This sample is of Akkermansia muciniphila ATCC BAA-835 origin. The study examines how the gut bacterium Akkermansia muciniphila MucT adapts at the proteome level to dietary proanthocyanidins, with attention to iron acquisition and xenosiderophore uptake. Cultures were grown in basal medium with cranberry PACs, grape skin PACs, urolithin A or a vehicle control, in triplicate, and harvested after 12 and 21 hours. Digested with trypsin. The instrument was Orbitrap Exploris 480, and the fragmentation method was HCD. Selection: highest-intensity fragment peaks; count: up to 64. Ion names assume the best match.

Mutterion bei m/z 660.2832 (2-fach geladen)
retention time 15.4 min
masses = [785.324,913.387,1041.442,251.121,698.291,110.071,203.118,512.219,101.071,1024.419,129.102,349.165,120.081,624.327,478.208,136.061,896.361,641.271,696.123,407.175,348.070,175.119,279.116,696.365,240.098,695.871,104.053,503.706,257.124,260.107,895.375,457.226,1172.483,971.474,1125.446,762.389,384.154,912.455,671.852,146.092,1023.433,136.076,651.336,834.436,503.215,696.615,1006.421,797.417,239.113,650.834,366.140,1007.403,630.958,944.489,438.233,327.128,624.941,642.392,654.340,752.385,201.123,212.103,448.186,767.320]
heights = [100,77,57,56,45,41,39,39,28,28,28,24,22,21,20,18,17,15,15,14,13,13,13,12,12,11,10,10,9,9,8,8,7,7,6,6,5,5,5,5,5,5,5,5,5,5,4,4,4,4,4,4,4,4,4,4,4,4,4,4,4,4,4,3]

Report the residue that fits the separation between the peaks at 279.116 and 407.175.
Between the peaks lies a gap of 128.059, matching glutamine (Q), for which the residue mass is 128.059.

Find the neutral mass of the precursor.
The calculation (m/z − 1.00728) × 2 returns 1318.552 Da.

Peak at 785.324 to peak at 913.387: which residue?
Measured gap 128.063 versus residue mass 128.059: a match to glutamine (Q).

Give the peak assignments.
[(175.119, "y1"), (349.165, "y2"), (478.208, "y3"), (641.271, "y4"), (698.291, "y5"), (785.324, "y6"), (913.387, "y7"), (1041.442, "y8"), (1172.483, "y9"), (279.116, "b2"), (407.175, "b3"), (767.320, "y6-18"), (895.375, "y7-18"), (896.361, "y7-17"), (448.186, "y7-18^2+"), (1023.433, "y8-18"), (1024.419, "y8-17"), (512.219, "y8-18^2+"), (251.121, "a2"), (257.124, "internal QQ"), (260.107, "internal MQ"), (101.071, "imm Q"), (104.053, "imm M"), (120.081, "imm F"), (136.076, "imm Y")]

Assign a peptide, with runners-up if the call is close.
1. FMQQSGYEC(+71.04)R (confidence 0.90)